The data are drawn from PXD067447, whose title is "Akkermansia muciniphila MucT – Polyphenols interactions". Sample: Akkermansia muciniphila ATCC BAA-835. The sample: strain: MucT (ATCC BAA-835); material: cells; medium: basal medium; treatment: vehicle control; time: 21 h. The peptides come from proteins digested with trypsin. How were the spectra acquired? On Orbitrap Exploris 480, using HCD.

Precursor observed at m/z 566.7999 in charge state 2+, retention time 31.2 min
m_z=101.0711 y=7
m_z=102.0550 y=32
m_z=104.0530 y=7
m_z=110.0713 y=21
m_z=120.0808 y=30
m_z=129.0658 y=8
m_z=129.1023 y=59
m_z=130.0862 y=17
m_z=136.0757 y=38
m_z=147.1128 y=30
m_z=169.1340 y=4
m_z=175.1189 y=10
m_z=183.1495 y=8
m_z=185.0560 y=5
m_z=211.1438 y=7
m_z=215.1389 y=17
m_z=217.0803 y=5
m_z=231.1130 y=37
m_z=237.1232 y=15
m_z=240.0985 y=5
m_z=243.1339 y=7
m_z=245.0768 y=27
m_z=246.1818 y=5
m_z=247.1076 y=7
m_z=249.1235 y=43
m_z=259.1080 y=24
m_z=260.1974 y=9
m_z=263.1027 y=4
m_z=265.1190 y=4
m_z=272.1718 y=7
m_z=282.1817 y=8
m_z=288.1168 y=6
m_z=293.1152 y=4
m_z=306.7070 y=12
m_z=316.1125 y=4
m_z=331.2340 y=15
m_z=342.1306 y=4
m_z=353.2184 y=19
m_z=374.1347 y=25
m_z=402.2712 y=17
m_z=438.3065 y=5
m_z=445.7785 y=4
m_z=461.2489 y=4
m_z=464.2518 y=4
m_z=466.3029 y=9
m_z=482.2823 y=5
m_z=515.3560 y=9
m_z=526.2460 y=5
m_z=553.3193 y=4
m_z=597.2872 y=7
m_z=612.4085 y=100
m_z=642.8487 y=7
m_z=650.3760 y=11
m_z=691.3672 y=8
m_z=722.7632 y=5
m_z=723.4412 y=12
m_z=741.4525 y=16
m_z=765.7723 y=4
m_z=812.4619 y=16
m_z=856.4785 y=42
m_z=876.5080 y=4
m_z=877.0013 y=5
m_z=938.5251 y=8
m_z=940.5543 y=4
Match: EFDEPLAALK, probability 99%
PTMs: none; Calculated mass: 1131.5812 Da; Error: +3.6 ppm; Explained intensity: 64%; Backbone bonds with an ion: 8 of 9; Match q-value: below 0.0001; From protein: Redoxin domain protein (Amuc_2173, B2UPV2); Organism: Akkermansia muciniphila; Observed mass: 1131.585 Da
Fragment annotation: 102.0550 = a_1; 120.0808 = imm F; 129.1023 = y_1-H2O; 130.0862 = y_1-NH3; 147.1128 = y_1; 183.1495 = internal PL-CO; 211.1438 = internal PL; 217.0803 = internal DE-CO; 245.0768 = internal DE; 249.1235 = a_2; 259.1080 = b_2-H2O; 260.1974 = y_2; 263.1027 = internal FD; 282.1817 = internal PLA; 306.7070 = y_6++; 331.2340 = y_3; 342.1306 = internal DEP; 353.2184 = internal PLAA; 374.1347 = b_3-H2O; 402.2712 = y_4; 466.3029 = internal PLAAL; 515.3560 = y_5; 612.4085 = y_6; 723.4412 = y_7-H2O; 741.4525 = y_7; 856.4785 = y_8